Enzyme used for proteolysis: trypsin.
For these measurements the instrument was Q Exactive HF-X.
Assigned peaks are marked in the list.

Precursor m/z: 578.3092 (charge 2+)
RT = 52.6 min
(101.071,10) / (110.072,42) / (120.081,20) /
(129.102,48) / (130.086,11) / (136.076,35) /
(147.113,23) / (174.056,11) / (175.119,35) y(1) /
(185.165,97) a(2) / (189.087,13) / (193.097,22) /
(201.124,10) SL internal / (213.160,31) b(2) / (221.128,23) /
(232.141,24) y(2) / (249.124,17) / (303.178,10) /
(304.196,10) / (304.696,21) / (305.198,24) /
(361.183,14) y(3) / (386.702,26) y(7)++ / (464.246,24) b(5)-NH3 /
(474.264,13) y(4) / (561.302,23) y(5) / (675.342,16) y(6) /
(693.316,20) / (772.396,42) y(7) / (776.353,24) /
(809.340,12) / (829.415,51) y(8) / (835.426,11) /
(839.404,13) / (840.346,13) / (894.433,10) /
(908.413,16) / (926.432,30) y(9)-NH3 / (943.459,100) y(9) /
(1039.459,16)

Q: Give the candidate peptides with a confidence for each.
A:
#1 LVNGPNSLEGR: almost certain, 99%

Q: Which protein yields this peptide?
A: SRCR domain-containing protein (DPMN_149377, A0A9D4J126, Dreissena polymorpha), residues 941 to 951.